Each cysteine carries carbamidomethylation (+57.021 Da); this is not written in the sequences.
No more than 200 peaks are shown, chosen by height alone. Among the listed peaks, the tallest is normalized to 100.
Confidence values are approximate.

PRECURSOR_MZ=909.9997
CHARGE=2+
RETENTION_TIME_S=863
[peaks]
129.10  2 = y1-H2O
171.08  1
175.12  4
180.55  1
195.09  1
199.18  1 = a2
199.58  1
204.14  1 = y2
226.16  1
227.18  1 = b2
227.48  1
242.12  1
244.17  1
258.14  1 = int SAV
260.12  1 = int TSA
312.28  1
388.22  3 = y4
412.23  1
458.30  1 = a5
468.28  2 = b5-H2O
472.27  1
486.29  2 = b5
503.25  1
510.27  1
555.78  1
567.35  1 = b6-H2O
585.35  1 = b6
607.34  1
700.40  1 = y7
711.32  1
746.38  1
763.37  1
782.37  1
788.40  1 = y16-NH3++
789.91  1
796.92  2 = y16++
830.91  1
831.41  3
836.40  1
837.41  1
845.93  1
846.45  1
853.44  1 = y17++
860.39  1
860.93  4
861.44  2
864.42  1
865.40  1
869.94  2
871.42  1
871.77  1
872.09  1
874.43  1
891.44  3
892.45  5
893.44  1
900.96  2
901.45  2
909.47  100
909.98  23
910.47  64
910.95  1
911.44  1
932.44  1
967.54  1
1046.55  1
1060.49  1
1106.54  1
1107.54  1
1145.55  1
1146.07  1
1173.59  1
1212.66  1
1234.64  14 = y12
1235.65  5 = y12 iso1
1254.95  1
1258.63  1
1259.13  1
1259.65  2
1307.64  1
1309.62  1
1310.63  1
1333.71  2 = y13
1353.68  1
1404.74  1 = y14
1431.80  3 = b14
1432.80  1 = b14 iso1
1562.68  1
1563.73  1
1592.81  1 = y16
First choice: LLTSAVPAESKPSKPSGK with a sodium ion in place of a proton (+21.982 Da) (unlocalised) (0.40)
Neutral mass: 1817.985 Da

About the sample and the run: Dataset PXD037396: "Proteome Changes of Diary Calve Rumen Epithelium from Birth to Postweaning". Sample from Bos taurus. Conditions of this sample: strain: Holstein; material: rumen epithelium. The digest was prepared with trypsin. MS2 spectra: HCD, acquired on Q Exactive HF.